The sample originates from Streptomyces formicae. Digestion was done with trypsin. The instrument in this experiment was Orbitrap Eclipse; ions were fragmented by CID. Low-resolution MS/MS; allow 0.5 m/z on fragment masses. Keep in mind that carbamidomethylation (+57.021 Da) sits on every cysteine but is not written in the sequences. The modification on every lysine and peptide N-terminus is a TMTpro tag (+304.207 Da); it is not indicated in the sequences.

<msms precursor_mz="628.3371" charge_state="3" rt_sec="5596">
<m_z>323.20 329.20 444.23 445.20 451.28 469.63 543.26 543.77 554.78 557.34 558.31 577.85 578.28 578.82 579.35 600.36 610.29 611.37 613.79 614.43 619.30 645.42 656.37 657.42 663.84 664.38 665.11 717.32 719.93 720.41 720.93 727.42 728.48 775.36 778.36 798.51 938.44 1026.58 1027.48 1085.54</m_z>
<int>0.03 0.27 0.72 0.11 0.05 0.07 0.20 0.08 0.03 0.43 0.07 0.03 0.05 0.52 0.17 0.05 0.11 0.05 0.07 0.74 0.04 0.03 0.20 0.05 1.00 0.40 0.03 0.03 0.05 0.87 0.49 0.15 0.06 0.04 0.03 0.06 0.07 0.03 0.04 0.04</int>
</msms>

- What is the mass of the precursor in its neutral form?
  Taking the proton mass 1.00728 off the m/z and then multiplying by 3 gives 1881.989 Da.

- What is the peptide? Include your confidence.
  - QNLDYFAAVLDPGR [confident, 99%]

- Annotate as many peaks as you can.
  b9++ 663.84
b10++ 720.41
b8++ 614.43
y4 444.23
b7++ 578.82
y5 557.34
y3 329.20
b6++ 543.26
y6 656.37
y7 727.42
y4 isotope 445.20
b5 938.44
y5 isotope 558.31
y8 798.51
y7 isotope 728.48
y6 isotope 657.42
b4 775.36
b6 1085.54
y10++ 554.78

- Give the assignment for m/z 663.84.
  The peak at m/z 663.84 is the ion b9++, which here means the first 9 residues (QNLDYFAAV), charge 2+.